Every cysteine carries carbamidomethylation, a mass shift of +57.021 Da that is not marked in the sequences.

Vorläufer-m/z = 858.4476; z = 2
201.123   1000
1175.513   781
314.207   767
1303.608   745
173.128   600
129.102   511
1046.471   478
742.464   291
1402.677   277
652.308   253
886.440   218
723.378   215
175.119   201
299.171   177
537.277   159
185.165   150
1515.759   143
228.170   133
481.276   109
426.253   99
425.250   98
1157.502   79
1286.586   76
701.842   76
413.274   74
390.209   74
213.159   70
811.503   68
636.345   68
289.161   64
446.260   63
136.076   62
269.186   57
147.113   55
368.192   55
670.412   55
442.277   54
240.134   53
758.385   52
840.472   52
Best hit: TVLVKECYSVFTNR
Confidence in the match: 99%
Calculated monoisotopic mass: 1714.8712 Da
Cleavages seen: 12 of 13
Measured neutral mass: 1714.881 Da
Fragment annotation:
136.08 → immonium Y
173.13 → a2
175.12 → y1
185.17 → int. VL-28
201.12 → b2
213.16 → int. VL
228.17 → int. VK
289.16 → y2
314.21 → b3
390.21 → y3
413.27 → b4
537.28 → y4
636.35 → y5
652.31 → y10(2+)
670.41 → b6
701.84 → y11(2+)
723.38 → y6
758.39 → y12(2+)
886.44 → y7
1046.47 → y8
1157.50 → y9-18
1175.51 → y9
1286.59 → y10-17
1303.61 → y10
1402.68 → y11
1515.76 → y12

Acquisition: This sample is of Homo sapiens origin. Experimental condition: clinical group: histologically normal; time: fetal; material: liver; extract: basic reversed-phase peptide fractionation; method: basic reversed-phase fractionation, LTQ Orbitrap Elite; fraction: 31. Enzyme: trypsin. Spectra were acquired by HCD fragmentation.